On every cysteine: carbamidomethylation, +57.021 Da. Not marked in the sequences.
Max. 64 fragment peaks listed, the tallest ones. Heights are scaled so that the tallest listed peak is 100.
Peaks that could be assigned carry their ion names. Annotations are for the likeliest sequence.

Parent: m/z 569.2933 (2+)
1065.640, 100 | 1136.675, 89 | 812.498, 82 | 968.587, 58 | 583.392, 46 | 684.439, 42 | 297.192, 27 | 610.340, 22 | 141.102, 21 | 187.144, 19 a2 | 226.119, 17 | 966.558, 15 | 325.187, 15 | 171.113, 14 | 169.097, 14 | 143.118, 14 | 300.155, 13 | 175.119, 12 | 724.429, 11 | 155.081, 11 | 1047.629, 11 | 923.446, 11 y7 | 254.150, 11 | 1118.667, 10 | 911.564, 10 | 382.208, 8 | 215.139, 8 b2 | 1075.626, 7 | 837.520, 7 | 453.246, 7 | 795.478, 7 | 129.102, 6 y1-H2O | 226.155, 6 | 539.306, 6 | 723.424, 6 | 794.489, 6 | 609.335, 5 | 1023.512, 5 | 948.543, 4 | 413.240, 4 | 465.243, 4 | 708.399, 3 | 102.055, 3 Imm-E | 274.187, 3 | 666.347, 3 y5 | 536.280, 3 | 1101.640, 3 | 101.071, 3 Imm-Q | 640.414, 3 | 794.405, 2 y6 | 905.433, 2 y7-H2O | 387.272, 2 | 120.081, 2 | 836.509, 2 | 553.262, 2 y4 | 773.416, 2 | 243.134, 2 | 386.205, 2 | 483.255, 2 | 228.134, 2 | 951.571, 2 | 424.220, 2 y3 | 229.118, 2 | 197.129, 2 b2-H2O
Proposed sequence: TLEQLENYK
Conf.: 0.90
Elemental formula: C50H80N12O18; Precursor mass error: +0.6 ppm; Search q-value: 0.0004; Measured neutral mass: 1136.572 Da; Stretches of unproven order: T1-L2, N7-K9

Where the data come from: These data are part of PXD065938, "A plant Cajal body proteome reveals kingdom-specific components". Source organism: Nicotiana benthamiana. Experimental condition: material: leaf nuclear fractions and isolated Cajal bodies; extract: fluorescence-activated sorted nuclei and particles, crosslink reversed; method: label-free, Orbitrap Exploris 480, top20 HCD; pooled peak list. The proteins were cleaved with trypsin. Note that fragments of known charge are reported as if singly charged.